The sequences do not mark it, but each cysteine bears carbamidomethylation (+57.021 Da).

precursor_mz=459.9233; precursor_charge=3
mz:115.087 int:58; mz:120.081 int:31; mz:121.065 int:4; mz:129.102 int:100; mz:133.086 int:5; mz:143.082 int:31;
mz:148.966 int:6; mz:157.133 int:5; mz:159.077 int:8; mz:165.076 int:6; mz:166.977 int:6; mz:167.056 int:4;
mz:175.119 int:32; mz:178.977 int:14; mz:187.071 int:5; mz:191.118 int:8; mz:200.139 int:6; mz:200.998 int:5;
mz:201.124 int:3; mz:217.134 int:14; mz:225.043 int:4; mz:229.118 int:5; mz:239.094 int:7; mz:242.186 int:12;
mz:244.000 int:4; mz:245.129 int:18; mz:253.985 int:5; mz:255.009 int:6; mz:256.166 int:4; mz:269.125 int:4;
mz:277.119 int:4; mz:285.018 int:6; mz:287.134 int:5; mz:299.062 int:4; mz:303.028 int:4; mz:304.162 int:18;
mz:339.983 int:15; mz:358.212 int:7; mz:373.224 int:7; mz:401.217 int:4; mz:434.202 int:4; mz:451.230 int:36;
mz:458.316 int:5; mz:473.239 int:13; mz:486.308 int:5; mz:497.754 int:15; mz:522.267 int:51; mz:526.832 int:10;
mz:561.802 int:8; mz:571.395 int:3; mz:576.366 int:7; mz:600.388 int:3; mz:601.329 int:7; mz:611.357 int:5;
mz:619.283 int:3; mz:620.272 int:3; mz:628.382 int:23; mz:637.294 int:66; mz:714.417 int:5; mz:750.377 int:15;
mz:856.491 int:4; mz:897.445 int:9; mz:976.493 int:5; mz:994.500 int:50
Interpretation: AALKPFLDAFER
Match confidence: confident, 99%
Other possibilities: none close
Mods: none
Molecular formula: C65H100N16O17
Precursor error: +2.1 ppm
Bond coverage: 10 of 11
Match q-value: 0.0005
From protein: ATP phosphoribosyltransferase (hisG, Q2SUA1)
Protein positions: 200-211
Precursor neutral mass: 1376.748 Da
Stretches of unproven order: none
Annotation: 637.294 = y5+; 115.087 = a2+; 522.267 = y4+; 994.500 = y8+; 451.230 = y3+; 175.119 = y1+; 120.081 = imm F; 143.082 = b2+; 628.382 = b6+; 304.162 = y2+; 245.129 = internal PF; 497.754 = y8++; 750.377 = y6+; 217.134 = internal PF-CO; 473.239 = internal PFLD; 242.186 = internal LK; 897.445 = y7+; 561.802 = y9++; 159.077 = internal DA-CO; 358.212 = internal PFL; 373.224 = internal KPF; 229.118 = internal LD; 287.134 = y2-NH3+; 486.308 = internal LKPF; 976.493 = y8-H2O+; 187.071 = internal DA; 611.357 = b6-NH3+; 434.202 = y3-NH3+; 856.491 = b8+; 277.119 = internal FE; 256.166 = b3+; 620.272 = y5-NH3+; 600.388 = a6+; 201.124 = internal LD-CO; 619.283 = y5-H2O+

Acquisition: Species listed for the study: Homo sapiens and Burkholderia thailandensis. The study applies BONCAT labelling (azidonorleucine incorporated through an engineered methionyl-tRNA synthetase, then biotin click chemistry and streptavidin enrichment) to Burkholderia thailandensis. It profiles the bacterial proteome during infection of A549 human lung epithelial cells and compares it with bacterial monoculture in LB. Input lysates and enriched eluates were analysed, with three biological replicates per condition for the quantitative comparison. Conditions of this sample: extract: total lysate (input); fraction: gel band 9. Digestion: trypsin. The mass spectrometer used for acquisition was Q Exactive.